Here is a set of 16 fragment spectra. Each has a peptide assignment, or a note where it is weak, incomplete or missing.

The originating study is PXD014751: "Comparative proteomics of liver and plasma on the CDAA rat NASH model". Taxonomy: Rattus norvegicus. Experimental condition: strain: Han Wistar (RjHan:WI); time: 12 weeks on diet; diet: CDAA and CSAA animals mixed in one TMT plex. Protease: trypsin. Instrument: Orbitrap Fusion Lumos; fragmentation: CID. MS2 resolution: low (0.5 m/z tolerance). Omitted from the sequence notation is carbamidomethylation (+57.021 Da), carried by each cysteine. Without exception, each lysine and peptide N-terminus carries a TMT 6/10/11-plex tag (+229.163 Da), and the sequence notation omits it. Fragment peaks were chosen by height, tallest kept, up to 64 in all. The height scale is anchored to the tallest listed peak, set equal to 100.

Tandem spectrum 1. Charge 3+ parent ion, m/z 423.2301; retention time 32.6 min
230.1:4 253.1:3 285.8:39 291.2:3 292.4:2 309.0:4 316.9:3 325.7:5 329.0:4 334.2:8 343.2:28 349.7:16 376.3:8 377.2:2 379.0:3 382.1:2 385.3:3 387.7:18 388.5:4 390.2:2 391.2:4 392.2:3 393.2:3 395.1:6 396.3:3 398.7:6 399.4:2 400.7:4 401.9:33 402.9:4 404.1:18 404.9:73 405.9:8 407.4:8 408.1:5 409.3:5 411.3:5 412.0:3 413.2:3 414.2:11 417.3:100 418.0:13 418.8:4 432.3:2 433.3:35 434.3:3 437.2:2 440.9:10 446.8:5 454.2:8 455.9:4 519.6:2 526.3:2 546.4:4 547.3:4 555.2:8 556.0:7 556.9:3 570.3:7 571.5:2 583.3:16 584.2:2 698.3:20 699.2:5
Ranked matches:
1. SHEDHGK (confidence 98%)
Fragment ions: prec-H2O³⁺ 417.3, y3²⁺ 285.8, y2 433.3, y4²⁺ 343.2, b4 698.3, b3 583.3, b4²⁺ 349.7, y4-H2O²⁺ 334.2, a3 555.2, b2 454.2, y1 376.3, y3 570.3, b4+i 699.2, y2+i 434.3, y1+i 377.2, y3+i 571.5, b3+i 584.2

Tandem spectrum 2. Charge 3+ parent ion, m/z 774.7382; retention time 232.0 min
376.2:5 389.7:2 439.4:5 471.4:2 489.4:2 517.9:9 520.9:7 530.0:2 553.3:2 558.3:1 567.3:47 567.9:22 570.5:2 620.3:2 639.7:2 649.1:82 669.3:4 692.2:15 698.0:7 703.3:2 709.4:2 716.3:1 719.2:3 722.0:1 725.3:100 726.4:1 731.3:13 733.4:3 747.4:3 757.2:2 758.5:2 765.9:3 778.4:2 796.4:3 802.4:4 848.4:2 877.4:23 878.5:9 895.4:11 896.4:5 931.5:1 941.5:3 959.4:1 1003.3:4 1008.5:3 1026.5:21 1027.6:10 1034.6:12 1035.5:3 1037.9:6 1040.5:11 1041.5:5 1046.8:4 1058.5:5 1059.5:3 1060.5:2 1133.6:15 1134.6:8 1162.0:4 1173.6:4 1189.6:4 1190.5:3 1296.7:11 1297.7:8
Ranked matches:
1. YQVLDGEVYPPSVEQASVL (confidence 90%)
Fragment ions: b9²⁺ 649.1, b8²⁺ 567.3, a6 877.4, y10 1026.5, b8 1133.6, b7 1034.6, b9 1296.7, y10+i 1027.6, b7²⁺ 517.9, b8+i 1134.6, b9+i 1297.7, b17²⁺ 1046.8, y11 1189.6, y11+i 1190.5, b7+i 1035.5, b4 733.4, y10-H2O 1008.5, b3 620.3

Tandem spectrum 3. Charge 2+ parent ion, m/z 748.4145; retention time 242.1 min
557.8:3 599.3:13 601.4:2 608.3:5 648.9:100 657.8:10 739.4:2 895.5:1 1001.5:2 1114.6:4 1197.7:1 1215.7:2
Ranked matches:
1. EEIFGPVLTVY (confidence 90%)
Fragment ions: b8 1114.6, prec-H2O²⁺ 739.4, b7 1001.5, b3 601.4, b9 1215.7, y8 895.5, b9-H2O 1197.7

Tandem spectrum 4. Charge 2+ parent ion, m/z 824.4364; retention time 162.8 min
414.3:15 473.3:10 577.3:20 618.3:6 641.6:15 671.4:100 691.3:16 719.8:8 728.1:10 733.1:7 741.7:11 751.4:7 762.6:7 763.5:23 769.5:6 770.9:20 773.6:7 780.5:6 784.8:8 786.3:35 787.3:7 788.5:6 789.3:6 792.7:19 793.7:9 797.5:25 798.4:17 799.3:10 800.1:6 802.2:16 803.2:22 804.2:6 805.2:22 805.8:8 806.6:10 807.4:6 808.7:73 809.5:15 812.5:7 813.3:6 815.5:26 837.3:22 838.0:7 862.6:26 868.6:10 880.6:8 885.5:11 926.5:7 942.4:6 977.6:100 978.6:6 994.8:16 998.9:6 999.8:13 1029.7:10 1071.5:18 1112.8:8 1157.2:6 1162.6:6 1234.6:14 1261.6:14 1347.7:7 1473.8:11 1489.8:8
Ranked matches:
1. ALYWVN[Deamidated]GQVPDR (confidence 99%)
Fragment ions: y6 671.4, b6 977.6, y7 786.3, prec-H2O²⁺ 815.5, b5 862.6, b4 763.5, b3 577.3, y9 1071.5, b2 414.3, y10 1234.6, b9 1261.6, b11 1473.8, y8 885.5, y11 1347.7, y7+i 787.3, b8 1162.6, b6+i 978.6

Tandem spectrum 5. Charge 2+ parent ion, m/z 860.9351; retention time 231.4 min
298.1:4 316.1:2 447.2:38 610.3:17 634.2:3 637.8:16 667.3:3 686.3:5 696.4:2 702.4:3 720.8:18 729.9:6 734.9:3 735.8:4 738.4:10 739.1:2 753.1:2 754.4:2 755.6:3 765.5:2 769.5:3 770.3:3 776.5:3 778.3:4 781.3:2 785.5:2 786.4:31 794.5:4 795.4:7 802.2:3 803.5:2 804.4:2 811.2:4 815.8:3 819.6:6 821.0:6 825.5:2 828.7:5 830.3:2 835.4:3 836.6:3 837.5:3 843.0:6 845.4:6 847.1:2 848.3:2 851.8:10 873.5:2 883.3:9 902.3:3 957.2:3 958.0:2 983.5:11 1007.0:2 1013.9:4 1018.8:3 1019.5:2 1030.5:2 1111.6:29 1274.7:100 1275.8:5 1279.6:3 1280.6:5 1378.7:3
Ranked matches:
1. LPEADDIQYPSML (confidence 99%)
Fragment ions: b9 1274.7, y4 447.2, b8 1111.6, y5 610.3, b7 983.5, prec-H2O²⁺ 851.8, y6 738.4, b9+i 1275.8, y12 1378.7

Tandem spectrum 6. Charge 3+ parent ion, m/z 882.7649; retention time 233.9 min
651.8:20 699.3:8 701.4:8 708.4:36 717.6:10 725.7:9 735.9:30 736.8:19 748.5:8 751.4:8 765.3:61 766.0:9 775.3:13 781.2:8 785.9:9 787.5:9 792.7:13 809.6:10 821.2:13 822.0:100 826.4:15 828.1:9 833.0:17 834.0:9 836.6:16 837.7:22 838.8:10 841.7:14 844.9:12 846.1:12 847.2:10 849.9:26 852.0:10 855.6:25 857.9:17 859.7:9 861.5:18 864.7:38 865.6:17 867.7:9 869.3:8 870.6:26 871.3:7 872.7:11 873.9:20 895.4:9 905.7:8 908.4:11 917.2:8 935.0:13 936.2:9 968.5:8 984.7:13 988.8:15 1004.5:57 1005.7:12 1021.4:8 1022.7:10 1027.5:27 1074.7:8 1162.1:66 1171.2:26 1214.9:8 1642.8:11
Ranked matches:
1. SEPEDEAEEGLGGLPSNISSISSL (confidence 60%)
Fragment ions: b14²⁺ 822.0, b21-H2O²⁺ 1162.1, b13²⁺ 765.3, y10 1004.5, b11²⁺ 708.4, b18²⁺ 1027.5, b21²⁺ 1171.2, b15²⁺ 870.6, b15-H2O²⁺ 861.5, y10+i 1005.7, b14 1642.8, b5 787.5, b22²⁺ 1214.9

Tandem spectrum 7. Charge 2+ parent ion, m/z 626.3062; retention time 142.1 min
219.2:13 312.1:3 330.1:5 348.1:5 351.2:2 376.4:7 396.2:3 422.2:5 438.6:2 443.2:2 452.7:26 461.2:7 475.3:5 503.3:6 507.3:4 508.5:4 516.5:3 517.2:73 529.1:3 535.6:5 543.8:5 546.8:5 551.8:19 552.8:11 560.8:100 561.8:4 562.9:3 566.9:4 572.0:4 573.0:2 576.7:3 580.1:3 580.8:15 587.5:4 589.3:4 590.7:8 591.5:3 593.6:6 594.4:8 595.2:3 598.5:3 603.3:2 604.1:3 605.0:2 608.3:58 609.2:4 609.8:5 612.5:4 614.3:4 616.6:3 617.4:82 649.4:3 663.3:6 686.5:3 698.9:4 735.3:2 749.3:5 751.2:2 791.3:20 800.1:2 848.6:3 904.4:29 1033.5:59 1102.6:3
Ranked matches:
1. DSACQLESL (confidence 99%)
Fragment ions: prec-H2O²⁺ 617.4, b7 1033.5, b6 904.4, b5 791.3, y2 219.2, y4 461.2, b4 663.3, b3 503.3, y3 348.1, y3-H2O 330.1, a3 475.3, y6 749.3, y5 589.3, y4-H2O 443.2

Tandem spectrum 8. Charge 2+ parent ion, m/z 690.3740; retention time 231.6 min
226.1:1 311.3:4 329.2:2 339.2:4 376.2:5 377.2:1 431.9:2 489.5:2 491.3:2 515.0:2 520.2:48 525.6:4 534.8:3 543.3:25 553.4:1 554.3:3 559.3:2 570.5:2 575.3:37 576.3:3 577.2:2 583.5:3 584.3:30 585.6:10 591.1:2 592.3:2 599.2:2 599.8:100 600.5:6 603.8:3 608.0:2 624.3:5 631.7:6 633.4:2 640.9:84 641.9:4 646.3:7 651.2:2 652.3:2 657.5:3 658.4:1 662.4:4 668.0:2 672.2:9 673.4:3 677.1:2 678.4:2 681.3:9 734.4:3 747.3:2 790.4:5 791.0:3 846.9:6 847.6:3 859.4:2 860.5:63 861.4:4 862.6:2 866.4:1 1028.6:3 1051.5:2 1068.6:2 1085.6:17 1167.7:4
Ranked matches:
1. GDMITLPAGIY (confidence 99%)
Fragment ions: b6 860.5, y5 520.2, b9 1085.6, prec-H2O²⁺ 681.3, b4 646.3, b6+i 861.4, y8 847.6, y7 734.4, b8 1028.6, y6 633.4, b5 747.3

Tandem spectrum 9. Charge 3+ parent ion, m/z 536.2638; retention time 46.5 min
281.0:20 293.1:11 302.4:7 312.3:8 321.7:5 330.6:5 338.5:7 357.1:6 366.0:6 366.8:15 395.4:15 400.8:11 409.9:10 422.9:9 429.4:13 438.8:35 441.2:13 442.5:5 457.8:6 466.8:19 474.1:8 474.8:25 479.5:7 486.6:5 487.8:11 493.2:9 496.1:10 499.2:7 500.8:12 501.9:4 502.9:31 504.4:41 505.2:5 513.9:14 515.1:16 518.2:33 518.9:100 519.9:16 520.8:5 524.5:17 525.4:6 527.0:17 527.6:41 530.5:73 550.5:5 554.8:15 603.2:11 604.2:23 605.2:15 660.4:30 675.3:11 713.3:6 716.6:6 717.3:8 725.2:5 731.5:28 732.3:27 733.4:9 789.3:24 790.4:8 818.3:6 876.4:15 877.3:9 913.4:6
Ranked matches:
1. NSTAGASGGAYEHR (confidence 99%)
Fragment ions: prec-H2O³⁺ 530.5, a3 504.4, y8²⁺ 438.8, y10²⁺ 502.9, b5 660.4, b6 731.5, y6 732.3, y7 789.3, y4 604.2, b9²⁺ 466.8, y7²⁺ 395.4, y8 876.4, b8-H2O²⁺ 429.4, y3 441.2, y5 675.3, b7-H2O²⁺ 400.8, b4 603.2, b7²⁺ 409.9, y8+i 877.3, y6+i 733.4, b10-H2O²⁺ 493.2, y9²⁺ 474.1, y7+i 790.4, y2 312.3, b6-H2O 713.3, b7 818.3, b9-H2O²⁺ 457.8

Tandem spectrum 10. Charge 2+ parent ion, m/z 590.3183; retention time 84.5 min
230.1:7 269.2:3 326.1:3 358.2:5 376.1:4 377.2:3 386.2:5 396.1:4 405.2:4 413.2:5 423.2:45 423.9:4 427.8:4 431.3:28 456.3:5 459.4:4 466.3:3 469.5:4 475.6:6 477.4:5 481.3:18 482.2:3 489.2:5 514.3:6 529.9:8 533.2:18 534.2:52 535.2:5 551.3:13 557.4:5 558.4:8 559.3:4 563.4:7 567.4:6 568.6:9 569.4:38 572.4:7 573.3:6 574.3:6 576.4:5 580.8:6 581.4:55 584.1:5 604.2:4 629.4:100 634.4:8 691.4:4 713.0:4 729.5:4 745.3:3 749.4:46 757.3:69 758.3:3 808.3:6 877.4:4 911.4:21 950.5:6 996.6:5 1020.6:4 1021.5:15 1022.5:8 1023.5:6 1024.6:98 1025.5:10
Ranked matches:
1. GVQDQPGLH (confidence 99%)
Fragment ions: b4 629.4, b8 1024.6, b5 757.3, prec-H2O²⁺ 581.4, y5-NH3 534.2, y4 423.2, b7 911.4, y5-H2O 533.2, y5 551.3, b8+i 1025.5, b3 514.3, y5-NH3+i 535.2, b2 386.2, a8 996.6, a2 358.2, y4-H2O 405.2, y2 269.2, b5+i 758.3, y3 326.1

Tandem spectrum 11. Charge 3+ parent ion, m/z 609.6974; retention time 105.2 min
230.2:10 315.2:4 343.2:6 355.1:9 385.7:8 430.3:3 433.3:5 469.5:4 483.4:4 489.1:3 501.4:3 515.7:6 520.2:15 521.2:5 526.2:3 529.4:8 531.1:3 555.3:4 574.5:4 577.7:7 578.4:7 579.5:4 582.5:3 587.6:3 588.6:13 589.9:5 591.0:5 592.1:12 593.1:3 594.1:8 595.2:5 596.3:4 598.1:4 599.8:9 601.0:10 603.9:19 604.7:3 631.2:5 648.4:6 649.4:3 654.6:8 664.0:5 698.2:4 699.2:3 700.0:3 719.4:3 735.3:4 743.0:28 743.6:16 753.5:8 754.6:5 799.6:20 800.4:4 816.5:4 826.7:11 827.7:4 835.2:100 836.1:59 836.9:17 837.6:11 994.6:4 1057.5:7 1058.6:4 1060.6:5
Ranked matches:
1. LSALRPSGPAQSGK (confidence 99%)
Fragment ions: y13²⁺ 743.0, y6-NH3 799.6, prec-H2O³⁺ 603.9, y3 520.2, b5-NH3 753.5, b5²⁺ 385.7, y9²⁺ 529.4, y9 1057.5, b1 343.2, y4 648.4, y11²⁺ 664.0, y2 433.3, y3+i 521.2, y9+i 1058.6, y6 816.5, a1 315.2, y6-NH3+i 800.4, b3 501.4, b2 430.3, y5 719.4

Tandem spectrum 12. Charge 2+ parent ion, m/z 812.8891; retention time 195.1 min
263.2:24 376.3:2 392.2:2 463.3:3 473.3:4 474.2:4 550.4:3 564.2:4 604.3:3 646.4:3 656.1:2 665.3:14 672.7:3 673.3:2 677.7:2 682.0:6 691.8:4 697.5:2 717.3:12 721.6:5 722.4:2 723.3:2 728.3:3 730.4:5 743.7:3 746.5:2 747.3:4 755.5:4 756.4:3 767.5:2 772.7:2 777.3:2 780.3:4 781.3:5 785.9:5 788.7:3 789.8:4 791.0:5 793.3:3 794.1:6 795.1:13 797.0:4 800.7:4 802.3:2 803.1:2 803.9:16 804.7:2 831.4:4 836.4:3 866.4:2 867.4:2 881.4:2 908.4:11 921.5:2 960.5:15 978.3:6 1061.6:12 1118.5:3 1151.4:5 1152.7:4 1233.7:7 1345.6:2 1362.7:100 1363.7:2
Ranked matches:
1. TCLLNETGDEPF (confidence 99%)
Fragment ions: b10 1362.7, y2 263.2, prec-H2O²⁺ 803.9, b6 960.5, y6 665.3, b4 717.3, b7 1061.6, y8 908.4, b9 1233.7, b5 831.4, y5 564.2, b2-H2O 473.3, b3 604.3, a2 463.3, b8 1118.5, b10+i 1363.7, b10-NH3 1345.6, y3 392.2

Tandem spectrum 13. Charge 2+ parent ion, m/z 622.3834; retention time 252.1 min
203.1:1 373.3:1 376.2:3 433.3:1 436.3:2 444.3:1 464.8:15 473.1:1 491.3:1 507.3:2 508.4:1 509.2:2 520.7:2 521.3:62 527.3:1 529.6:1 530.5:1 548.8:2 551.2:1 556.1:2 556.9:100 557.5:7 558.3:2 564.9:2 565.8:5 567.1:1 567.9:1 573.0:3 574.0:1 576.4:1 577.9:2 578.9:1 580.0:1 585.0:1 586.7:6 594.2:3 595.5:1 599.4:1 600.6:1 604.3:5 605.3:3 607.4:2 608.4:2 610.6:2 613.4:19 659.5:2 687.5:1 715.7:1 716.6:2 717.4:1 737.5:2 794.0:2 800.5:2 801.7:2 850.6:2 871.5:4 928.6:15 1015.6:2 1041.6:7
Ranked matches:
1. LALCLAGLAL (confidence 90%)
Fragment ions: prec-H2O²⁺ 613.4, b7 928.6, b8 1041.6, y6 557.5, b6 871.5

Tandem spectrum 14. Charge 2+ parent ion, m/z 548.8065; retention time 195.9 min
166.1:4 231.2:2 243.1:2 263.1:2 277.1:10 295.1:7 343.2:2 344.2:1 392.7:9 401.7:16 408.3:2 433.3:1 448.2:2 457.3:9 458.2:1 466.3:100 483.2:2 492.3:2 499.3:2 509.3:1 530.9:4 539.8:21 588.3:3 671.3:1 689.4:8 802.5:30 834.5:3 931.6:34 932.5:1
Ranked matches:
1. LSGTTLEF (confidence 99%)
Fragment ions: b7 931.6, b6 802.5, prec-H2O²⁺ 539.8, y2-H2O 277.1, b5 689.4, y2 295.1, y1 166.1, b4 588.3, y3 408.3, b1 343.2, b7+i 932.5

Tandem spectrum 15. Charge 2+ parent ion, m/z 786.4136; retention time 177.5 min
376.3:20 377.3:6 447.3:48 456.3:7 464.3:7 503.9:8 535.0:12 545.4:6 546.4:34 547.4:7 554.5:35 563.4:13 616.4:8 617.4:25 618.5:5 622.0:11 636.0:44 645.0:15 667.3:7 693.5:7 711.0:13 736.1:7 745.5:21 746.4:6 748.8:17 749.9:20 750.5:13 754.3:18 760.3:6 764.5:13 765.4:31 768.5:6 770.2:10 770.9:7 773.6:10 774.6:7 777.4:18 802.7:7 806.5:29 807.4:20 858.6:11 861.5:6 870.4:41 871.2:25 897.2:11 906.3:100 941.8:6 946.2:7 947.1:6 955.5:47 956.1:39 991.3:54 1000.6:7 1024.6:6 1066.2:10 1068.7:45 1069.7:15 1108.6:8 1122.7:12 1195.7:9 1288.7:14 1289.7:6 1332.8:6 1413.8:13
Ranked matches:
1. FTATDLTEFAAR (confidence 25%)
Fragment ions: b5 765.4, prec-H2O²⁺ 777.4, y11 1195.7, b8 1108.6, y4 464.3

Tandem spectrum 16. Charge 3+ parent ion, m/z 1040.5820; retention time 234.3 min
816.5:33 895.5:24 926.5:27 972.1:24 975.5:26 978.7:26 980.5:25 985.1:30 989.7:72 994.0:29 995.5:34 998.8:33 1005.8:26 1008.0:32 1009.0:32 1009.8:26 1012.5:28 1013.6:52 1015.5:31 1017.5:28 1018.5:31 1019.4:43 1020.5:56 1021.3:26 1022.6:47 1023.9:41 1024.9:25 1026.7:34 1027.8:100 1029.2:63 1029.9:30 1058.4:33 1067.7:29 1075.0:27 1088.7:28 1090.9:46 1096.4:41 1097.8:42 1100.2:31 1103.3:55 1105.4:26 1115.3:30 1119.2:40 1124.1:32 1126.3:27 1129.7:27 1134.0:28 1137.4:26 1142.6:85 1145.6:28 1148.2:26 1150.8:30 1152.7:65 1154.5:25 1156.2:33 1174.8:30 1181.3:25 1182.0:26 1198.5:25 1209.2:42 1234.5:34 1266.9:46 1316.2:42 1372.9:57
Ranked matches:
1. GASIAHCPNSNLSLS[Dehydrated]SGLLNVLDVLK (confidence 10%)
2. GASIAHCPNSNLSLSS[Dehydrated]GLLNVLDVLK (confidence 10%)
3. GASIAHCPNS[Dehydrated]NLSLSSGLLNVLDVLK (confidence 10%)
4. GASIAHCPNSNLS[Dehydrated]LSSGLLNVLDVLK (confidence 10%)
Fragment ions under the best match: y8 1142.6, b18²⁺ 989.7, b21²⁺ 1152.7, b25²⁺ 1372.9, b20²⁺ 1103.3, b23²⁺ 1266.9, b24²⁺ 1316.2, y19²⁺ 1097.8, b22²⁺ 1209.2, y5 816.5, y7-NH3 1012.5, b7 926.5, b9 1137.4, b18-H2O²⁺ 980.5, b16-H2O²⁺ 895.5